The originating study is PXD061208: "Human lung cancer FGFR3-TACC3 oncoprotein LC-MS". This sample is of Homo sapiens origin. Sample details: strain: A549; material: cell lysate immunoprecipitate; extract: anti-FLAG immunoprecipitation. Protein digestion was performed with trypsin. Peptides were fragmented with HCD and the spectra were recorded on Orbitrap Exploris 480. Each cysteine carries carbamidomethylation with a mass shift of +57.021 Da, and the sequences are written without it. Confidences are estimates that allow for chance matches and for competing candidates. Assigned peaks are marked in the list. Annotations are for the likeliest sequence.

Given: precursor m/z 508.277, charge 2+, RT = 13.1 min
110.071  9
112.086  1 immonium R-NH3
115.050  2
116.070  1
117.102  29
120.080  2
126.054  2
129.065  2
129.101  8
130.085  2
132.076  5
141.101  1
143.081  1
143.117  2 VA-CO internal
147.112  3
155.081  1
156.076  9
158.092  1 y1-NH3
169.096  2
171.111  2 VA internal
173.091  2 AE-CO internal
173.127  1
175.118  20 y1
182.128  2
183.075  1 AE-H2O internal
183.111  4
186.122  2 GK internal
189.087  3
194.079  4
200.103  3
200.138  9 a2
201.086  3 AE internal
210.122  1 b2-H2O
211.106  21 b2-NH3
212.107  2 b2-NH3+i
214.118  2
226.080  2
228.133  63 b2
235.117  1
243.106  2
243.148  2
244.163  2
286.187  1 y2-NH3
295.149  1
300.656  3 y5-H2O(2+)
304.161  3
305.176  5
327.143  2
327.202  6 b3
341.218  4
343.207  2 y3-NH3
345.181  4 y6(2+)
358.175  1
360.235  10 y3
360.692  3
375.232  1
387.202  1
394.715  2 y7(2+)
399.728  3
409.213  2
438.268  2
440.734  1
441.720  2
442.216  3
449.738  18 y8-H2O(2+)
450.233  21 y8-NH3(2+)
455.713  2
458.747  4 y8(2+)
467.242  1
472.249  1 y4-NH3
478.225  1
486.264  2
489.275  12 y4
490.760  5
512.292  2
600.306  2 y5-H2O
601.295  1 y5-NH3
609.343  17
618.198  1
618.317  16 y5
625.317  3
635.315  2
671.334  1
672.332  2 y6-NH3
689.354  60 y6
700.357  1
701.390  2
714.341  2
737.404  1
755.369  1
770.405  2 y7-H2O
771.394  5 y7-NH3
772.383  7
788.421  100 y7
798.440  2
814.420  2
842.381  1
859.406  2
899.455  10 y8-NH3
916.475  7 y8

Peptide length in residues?
The peptide has 9 residues.

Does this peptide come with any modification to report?
No, there is none to report.

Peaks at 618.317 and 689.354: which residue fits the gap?
The match is alanine (A): gap 71.037, residue mass 71.037.

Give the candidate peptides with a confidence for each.
- VQVAEEGKR | 0.99

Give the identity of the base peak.
m/z: 788.421 | Ion: y7 | Description: the last 7 residues (VAEEGKR), charge 1+

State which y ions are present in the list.
y1, y3, y4, y5, y6, y7 and y8.

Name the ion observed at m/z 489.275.
Peak m/z 489.275 -> y4: the last 4 residues (EGKR), charge 1+.

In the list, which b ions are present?
b2 and b3.